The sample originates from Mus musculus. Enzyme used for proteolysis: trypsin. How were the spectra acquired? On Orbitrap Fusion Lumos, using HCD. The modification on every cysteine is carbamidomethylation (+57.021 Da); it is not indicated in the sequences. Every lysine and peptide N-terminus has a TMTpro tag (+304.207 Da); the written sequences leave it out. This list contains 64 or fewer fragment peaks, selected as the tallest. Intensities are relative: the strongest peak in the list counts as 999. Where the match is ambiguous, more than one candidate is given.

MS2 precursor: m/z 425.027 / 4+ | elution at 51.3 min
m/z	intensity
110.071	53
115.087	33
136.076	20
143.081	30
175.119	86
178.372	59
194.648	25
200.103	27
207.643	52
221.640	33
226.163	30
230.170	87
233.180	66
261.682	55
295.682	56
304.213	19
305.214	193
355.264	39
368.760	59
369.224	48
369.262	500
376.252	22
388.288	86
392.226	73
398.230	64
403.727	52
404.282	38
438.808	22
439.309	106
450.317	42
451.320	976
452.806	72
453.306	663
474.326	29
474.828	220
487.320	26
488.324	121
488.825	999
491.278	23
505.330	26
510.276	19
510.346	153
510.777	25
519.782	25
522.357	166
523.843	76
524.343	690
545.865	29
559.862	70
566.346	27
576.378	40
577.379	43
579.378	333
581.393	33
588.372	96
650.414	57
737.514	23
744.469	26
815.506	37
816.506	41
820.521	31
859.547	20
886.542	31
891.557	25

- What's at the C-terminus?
  K, lysine.

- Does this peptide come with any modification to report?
  No, none to report.

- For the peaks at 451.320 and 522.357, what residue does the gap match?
  Observed difference: 71.037. Matching residue: alanine (A). Residue mass: 71.037.

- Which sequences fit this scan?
  KPAAAAGAK
Posterior probability: 99%

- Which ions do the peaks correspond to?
  internal AA-CO (115.09), internal AA (143.08), internal AAG (200.10), y1++ (226.16), y2++ (261.68), intact tag (305.21), b1++ (369.26), y1+ (451.32), b3++ (453.31), b4++ (488.83), y2-NH3+ (505.33), y2+ (522.36), b5++ (524.34), b6++ (559.86), y3+ (579.38), b7++ (588.37), y4+ (650.41), b1+ (737.51)

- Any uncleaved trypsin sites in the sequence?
  Zero missed sites.